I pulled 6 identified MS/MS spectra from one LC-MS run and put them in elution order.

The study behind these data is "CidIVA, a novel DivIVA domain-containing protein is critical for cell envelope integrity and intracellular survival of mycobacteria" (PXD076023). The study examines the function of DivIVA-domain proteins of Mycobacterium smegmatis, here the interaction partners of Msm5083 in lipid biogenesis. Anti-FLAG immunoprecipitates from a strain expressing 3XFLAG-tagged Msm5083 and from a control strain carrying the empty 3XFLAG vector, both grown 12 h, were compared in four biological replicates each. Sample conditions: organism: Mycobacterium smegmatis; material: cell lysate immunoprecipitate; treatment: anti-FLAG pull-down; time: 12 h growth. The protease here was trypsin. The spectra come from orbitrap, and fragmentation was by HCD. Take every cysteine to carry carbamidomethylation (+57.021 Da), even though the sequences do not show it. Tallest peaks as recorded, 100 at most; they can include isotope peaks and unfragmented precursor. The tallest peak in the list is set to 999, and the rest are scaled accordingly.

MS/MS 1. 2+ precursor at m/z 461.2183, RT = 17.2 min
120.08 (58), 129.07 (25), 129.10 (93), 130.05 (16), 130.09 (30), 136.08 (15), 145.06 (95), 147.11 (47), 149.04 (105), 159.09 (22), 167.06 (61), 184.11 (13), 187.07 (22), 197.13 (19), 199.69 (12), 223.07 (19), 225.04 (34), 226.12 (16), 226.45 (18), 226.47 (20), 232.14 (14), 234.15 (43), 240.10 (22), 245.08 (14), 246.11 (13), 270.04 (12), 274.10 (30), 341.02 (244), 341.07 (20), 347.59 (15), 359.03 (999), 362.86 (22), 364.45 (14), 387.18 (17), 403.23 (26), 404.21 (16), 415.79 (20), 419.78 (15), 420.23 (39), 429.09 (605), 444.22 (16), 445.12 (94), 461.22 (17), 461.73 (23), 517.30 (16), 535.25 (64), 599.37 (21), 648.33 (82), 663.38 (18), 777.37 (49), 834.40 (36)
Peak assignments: y1-H2O (129.10), y1-NH3 (130.09), b2 (145.06), y1 (147.11), W immonium (159.09), y2 (234.15), a3 (246.11), b3 (274.10), b4 (387.18), y3 (420.23), parent++ (461.22), y4 (535.25), y5 (648.33), y6 (777.37), y7 (834.40)
ID: SGEIDWSK
Estimated probability: 99%
Intensity explained: 20%; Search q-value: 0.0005

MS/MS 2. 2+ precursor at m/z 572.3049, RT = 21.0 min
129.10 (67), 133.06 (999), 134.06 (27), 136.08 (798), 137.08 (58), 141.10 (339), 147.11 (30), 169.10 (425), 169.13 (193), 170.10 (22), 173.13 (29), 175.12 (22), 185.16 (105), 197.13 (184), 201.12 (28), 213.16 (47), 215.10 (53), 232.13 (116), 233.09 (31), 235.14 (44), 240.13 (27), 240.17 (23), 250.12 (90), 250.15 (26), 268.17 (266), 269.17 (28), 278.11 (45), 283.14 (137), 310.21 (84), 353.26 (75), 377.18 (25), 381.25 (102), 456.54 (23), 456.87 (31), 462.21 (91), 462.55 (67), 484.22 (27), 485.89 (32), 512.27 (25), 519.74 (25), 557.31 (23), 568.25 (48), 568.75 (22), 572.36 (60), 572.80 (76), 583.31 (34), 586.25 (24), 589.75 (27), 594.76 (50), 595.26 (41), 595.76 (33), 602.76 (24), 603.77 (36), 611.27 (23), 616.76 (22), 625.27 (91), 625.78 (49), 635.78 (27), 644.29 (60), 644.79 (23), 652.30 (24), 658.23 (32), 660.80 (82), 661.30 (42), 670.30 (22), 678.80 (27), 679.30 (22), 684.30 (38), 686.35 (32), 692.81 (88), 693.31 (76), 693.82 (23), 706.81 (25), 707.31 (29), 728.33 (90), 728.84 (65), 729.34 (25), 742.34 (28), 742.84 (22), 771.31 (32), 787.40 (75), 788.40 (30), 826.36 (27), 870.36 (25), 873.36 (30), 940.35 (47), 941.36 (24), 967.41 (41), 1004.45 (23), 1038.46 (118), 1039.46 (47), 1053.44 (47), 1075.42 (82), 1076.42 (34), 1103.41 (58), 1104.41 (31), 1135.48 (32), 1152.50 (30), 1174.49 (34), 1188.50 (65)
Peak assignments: a2 (129.10), y1 (175.12), b3-H2O (240.13), y5 (557.31), y6 (686.35), y7 (787.40), y7 13C (788.40)
ID: GVTVTEVAPDR
Estimated probability: 90%
Intensity explained: 4%; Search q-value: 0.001

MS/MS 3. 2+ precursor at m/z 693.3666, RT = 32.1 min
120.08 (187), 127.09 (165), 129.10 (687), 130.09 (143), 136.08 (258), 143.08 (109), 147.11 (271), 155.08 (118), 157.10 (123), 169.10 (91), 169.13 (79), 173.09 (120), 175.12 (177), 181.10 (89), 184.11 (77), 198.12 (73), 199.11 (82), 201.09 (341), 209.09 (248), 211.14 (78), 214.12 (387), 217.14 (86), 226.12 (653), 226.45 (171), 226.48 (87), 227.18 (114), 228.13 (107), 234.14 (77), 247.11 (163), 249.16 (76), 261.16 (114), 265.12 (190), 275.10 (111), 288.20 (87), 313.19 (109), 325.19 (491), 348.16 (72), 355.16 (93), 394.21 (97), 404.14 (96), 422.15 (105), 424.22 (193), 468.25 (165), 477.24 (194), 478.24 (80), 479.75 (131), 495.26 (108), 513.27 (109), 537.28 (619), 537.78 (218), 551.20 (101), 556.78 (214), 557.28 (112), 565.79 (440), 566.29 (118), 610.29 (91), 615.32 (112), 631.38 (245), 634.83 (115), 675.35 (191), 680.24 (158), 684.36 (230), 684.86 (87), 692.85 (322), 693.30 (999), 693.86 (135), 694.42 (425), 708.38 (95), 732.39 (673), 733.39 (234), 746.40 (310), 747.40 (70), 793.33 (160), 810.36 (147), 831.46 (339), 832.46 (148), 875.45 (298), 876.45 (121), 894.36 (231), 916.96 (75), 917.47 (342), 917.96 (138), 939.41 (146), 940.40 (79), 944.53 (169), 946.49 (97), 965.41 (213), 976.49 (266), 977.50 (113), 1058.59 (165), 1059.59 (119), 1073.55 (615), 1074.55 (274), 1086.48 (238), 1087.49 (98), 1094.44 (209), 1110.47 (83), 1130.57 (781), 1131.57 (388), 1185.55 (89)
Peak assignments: a2 (129.10), b2 (157.10), y1 (175.12), internal GVG (214.12), y2 (288.20), b4 (313.19), y8-H2O++ (479.75), y9++ (537.28), y9++ 13C (537.78), y10++ (565.79), y10++ 13C (566.29), y11++ (615.32), y5 (631.38), y12-H2O++ (634.83), parent-H2O++ (684.36), parent-H2O++ 13C (684.86), y6 (746.40), y6 13C (747.40), y7 (875.45), y7 13C (876.45), y9 (1073.55), y9 13C (1074.55), y10 (1130.57), y10 13C (1131.57)
ID: VGVGPTEDTEILR
Estimated probability: 99%
Intensity explained: 33%; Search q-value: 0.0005
Probable co-eluting peptide: AEVFEAEFGDGSK [z=2] - y1 (147.11), b2 (201.09), y2 (234.14), y6 (610.29), y8 (810.36), y9 (939.41), y10 (1086.48), y11 (1185.55)

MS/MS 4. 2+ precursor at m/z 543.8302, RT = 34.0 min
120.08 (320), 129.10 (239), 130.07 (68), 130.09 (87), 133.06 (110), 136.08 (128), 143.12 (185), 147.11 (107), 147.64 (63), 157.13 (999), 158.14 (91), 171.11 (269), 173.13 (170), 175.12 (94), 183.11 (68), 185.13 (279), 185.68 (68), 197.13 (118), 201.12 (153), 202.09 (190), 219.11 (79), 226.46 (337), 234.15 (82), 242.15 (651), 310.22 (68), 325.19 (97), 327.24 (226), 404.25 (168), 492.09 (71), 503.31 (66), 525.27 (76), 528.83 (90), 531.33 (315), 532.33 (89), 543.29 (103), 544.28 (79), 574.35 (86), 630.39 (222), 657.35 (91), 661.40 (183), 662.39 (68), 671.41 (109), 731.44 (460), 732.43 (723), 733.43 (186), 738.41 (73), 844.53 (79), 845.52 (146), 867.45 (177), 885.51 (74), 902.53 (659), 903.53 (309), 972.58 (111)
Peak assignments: y1-H2O (129.10), y1-NH3 (130.09), internal IG-CO (143.12), y1 (147.11), a2 (157.13), a2 13C (158.14), internal IG (171.11), b2 (185.13), b3 (242.15), y4 (404.25), y5 (503.31), y6 (574.35), y7 (661.40), y8 (732.43), y8 13C (733.43), y9 (845.52), y10-NH3 (885.51), y10 (902.53)
ID: AIGIASAVSAVK
Estimated probability: 99%
Intensity explained: 51%; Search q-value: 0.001

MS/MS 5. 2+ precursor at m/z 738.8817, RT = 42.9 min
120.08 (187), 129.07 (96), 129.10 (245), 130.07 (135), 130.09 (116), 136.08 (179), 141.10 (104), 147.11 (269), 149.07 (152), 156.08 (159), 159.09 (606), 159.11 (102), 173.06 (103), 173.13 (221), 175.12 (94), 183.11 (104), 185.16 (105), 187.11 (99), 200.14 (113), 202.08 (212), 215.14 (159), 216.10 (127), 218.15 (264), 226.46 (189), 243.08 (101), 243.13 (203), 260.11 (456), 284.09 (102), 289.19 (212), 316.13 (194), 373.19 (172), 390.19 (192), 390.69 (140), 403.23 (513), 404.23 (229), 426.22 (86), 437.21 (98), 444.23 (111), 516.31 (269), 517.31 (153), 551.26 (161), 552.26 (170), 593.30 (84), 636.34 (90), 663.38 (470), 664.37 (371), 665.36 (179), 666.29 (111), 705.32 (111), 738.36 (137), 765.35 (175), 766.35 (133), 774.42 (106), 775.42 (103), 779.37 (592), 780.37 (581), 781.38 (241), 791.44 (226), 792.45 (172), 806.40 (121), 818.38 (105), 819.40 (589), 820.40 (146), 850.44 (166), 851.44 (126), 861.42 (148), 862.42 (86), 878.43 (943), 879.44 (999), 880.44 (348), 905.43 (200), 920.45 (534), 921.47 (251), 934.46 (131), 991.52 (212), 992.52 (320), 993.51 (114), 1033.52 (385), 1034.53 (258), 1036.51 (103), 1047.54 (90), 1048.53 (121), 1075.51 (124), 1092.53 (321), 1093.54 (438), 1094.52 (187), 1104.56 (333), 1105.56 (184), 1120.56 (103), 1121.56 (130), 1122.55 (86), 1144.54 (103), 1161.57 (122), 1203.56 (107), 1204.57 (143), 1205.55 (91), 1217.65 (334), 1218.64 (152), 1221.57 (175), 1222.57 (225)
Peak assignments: F immonium (120.08), y1 (175.12), b2-NH3 (243.08), b2 (260.11), b3 (373.19), b4-H2O (426.22), b4 (444.23), y5 (593.30), y6-NH3 (705.32), y7 (819.40), y7 13C (820.40), y8 (920.45), y9 (1033.52), y10 (1104.56), y10 13C (1105.56), y11 (1217.65)
ID: MQLALTPEEAAFR
Estimated probability: 99%
Intensity explained: 18%; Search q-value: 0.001
Probable co-eluting peptide: LGEHNIDVLEGNEQFINAAK [z=3] - y1 (147.11), y2 (218.15), y3 (289.19), y4 (403.23), b4 (437.21), y5 (516.31), b5 (551.26), y6 (663.38), b7 (779.37), y7 (791.44), b8 (878.43), b9 (991.52), y9 (1034.53), b10 (1120.56)

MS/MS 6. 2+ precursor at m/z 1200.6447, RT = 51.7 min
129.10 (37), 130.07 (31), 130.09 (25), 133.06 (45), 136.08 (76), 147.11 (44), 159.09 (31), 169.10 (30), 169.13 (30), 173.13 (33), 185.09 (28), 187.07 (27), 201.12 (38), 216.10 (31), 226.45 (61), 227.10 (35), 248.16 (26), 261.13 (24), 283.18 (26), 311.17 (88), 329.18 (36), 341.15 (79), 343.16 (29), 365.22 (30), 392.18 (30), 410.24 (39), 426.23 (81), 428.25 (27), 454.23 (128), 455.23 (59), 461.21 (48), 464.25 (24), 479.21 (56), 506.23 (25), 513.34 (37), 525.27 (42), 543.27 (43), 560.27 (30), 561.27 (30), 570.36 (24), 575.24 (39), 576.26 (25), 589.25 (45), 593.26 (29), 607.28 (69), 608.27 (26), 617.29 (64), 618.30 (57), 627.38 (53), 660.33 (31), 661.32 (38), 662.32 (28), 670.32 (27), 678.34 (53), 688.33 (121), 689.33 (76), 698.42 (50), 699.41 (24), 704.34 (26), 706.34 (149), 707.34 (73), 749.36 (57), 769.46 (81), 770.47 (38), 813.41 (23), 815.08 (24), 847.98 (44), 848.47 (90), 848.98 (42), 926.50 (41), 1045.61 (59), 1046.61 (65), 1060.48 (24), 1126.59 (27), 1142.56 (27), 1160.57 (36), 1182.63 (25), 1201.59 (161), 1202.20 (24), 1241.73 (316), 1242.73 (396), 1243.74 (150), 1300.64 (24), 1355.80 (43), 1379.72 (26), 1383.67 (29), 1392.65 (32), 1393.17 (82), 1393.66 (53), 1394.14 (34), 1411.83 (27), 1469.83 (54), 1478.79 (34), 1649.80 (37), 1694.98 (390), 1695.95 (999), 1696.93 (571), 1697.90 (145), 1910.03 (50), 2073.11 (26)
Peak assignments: y1-H2O (129.10), y1-NH3 (130.09), Y immonium (136.08), y1 (147.11), y2-NH3 (201.12), b3 (216.10), b4-H2O (311.17), b4 (329.18), internal PEGG (341.15), internal IYD (392.18), internal PEGGI (454.23), internal PEGGI 13C (455.23), internal SIYD (479.21), y5 (513.34), y6 (570.36), b6-H2O (589.25), b6 (607.28), b6 13C (608.27), y7 (627.38), a7 (678.34), b7-H2O (688.33), b7-H2O 13C (689.33), y8 (698.42), b7 (706.34), b7 13C (707.34), y9 (769.46), y9 13C (770.47), y18++ (847.98), y11 (1045.61), y11 13C (1046.61), y13 (1241.73), y13 13C (1242.73), y13 13C2 (1243.74), y15 (1411.83), y18 (1694.98)
ID: GASIYDVPEGGIPVYIAAGGPVVAK
Estimated probability: 99%
Intensity explained: 43%; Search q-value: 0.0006